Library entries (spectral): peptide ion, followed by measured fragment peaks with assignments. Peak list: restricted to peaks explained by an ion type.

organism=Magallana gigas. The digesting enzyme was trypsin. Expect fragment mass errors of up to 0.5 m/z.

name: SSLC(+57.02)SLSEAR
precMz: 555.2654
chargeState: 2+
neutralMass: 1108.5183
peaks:
#1 246.20 9 y2
#2 270.18 11 b3-H2O
#3 357.24 2 y3-H2O
#4 375.28 12 y3
#5 420.19 3 a4
#6 430.22 4 b4-H2O
#7 448.23 14 b4
#8 462.25 45 y4
#9 463.25 9 y4 isotope
#10 468.39 64 y8 2+
#11 535.15 4 b5
#12 545.99 100 precursor-H2O 2+
#13 575.31 15 y5
#14 576.35 3 y5 isotope
#15 630.34 11 b6-H2O
#16 648.32 10 b6
#17 649.39 4 b6 isotope
#18 662.35 42 y6
#19 663.32 15 y6 isotope
#20 717.41 3 b7-H2O
#21 822.37 41 y7
#22 823.41 16 y7 isotope
#23 846.38 3 b8-H2O
#24 864.33 5 b8
#25 935.44 9 y8 or b9
END
Estimated confidence: very high, 99%

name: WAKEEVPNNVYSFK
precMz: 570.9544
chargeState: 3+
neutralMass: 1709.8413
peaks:
#1 484.90 100 y8 2+
#2 544.26 14 y4
#3 545.26 4 y4 isotope
#4 584.51 3 b10 2+
#5 643.34 3 y5
#6 644.30 4 b5
#7 645.33 1 b5 isotope
#8 727.55 5 y12 2+
#9 743.40 34 b6
#10 744.39 14 b6 isotope
#11 757.43 4 y6
#12 758.45 2 y6 isotope
#13 763.12 4 y13 2+
#14 871.52 2 y7
#15 968.43 7 y8
#16 969.49 4 y8 isotope
END
Estimated confidence: very high, 99%

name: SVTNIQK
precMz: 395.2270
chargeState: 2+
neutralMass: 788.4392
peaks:
#1 147.14 2 y1
#2 159.14 22 a2
#3 187.14 19 b2
#4 351.72 2 y6 2+
#5 386.28 95 precursor-H2O 2+
#6 502.35 3 y4
#7 603.38 100 y5
#8 604.28 5 y5 isotope
#9 643.36 5 b6
END
Estimated confidence: very high, 99%

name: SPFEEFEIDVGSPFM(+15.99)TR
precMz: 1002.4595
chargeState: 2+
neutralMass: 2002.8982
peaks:
#1 572.25 3 b5-H2O
#2 590.24 7 b5
#3 650.36 4 y5-NH3
#4 667.35 58 y5
#5 668.35 10 y5 isotope
#6 754.39 32 y6
#7 755.40 8 y6 isotope
#8 793.34 9 y7-H2O
#9 811.39 100 y7
#10 812.42 23 y7 isotope
#11 866.36 27 b7
#12 867.44 6 b7 isotope
#13 892.41 4 y8-H2O
#14 910.48 33 y8
#15 911.57 7 y8 isotope
#16 951.44 4 a8
#17 961.43 16 b8-H2O
#18 962.44 6 b8-H2O isotope
#19 979.45 33 b8
#20 980.50 14 b8 isotope
#21 993.53 10 precursor-H2O 2+
#22 1007.56 3 y9-H2O
#23 1025.42 52 y9
#24 1026.35 13 y9 isotope
#25 1076.48 3 b9-H2O
#26 1094.45 27 b9
#27 1095.45 10 b9 isotope
#28 1120.55 4 y10-H2O
#29 1138.52 26 y10
#30 1139.49 9 y10 isotope
#31 1165.60 5 a10
#32 1175.56 11 b10-H2O
#33 1176.59 6 b10-H2O isotope
#34 1193.53 51 b10
#35 1194.54 16 b10 isotope
#36 1232.49 5 b11-H2O
#37 1233.47 3 b11-H2O isotope
#38 1249.66 5 y11-H2O
#39 1250.58 17 b11
#40 1251.65 10 b11 isotope
#41 1267.60 19 y11
#42 1268.69 6 y11 isotope
#43 1319.65 11 b12-H2O
#44 1320.62 4 b12-H2O isotope
#45 1337.55 26 b12
#46 1338.53 11 b12 isotope
#47 1414.69 13 y12
#48 1415.67 5 y12 isotope
#49 1543.74 4 y13
#50 1672.79 3 y14
END
Estimated confidence: very high, 99%